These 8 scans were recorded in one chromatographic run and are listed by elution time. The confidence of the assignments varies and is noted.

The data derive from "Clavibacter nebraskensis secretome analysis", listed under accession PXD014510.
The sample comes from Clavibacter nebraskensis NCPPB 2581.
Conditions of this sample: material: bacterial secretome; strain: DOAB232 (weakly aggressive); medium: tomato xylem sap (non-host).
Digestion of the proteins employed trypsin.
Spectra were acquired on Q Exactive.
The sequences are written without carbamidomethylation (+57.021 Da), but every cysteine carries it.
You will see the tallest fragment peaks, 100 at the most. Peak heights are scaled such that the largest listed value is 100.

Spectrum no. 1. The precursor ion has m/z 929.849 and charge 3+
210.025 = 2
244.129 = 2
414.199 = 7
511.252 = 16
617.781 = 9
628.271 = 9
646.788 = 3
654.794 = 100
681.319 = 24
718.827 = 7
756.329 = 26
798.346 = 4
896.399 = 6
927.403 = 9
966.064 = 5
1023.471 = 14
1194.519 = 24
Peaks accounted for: none
Sequence: unidentified

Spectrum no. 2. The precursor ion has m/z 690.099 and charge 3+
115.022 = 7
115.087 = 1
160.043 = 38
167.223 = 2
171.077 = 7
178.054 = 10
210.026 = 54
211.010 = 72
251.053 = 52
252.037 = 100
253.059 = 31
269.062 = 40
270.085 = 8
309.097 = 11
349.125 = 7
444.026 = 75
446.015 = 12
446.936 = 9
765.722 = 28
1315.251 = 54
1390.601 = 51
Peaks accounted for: none
Sequence: no confident match

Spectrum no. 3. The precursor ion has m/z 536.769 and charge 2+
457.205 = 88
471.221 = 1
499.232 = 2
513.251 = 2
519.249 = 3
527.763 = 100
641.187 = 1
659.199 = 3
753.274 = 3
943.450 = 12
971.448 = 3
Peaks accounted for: none
Sequence: not identified

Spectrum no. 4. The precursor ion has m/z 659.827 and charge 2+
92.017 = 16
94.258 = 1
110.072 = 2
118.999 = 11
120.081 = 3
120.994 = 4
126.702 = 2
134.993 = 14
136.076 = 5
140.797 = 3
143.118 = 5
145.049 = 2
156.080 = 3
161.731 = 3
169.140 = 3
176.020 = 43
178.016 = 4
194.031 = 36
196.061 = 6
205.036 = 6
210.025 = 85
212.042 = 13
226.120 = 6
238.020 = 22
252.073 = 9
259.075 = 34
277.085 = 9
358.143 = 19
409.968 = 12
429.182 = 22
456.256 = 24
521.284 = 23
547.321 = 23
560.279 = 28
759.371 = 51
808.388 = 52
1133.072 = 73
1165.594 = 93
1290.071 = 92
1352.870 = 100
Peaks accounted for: none
Sequence: no reliable match

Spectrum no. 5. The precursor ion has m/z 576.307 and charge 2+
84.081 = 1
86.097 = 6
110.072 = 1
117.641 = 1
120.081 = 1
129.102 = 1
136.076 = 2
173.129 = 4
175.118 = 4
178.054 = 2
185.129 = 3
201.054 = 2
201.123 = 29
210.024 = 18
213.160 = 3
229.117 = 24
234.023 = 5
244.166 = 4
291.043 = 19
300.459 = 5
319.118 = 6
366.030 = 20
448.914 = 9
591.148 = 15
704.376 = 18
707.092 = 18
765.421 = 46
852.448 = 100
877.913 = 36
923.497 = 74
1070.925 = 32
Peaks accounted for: 175.118 (y1 +R), 765.421 (y7), 852.448 (y8 +S), 923.497 (y9 +A), 229.117 (b2 +DL), 201.123 (a2), 185.129 (LA internal), 86.097 (L/I immonium), 120.081 (F immonium)
Sequence: DLASGATFLTR
Estimated confidence: 0.75

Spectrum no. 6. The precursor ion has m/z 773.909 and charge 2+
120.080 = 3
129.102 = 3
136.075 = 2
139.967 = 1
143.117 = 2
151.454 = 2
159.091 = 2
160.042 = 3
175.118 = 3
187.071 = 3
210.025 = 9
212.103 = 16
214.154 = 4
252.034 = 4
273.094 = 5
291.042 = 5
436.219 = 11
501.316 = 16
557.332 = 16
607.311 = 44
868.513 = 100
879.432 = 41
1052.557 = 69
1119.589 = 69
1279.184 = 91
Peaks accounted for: none
Sequence: not identified

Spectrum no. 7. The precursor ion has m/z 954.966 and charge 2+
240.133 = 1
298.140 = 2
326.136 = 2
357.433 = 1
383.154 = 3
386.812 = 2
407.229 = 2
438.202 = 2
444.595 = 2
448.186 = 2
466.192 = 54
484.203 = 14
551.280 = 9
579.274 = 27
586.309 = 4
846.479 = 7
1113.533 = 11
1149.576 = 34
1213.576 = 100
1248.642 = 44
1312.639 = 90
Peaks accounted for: none
Sequence: no reliable match

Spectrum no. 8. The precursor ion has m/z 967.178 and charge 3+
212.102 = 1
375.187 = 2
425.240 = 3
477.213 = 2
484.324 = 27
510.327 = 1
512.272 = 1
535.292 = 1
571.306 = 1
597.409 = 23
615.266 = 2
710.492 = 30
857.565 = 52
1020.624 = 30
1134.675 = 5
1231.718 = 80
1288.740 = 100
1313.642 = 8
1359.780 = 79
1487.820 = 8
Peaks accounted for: none
Sequence: unknown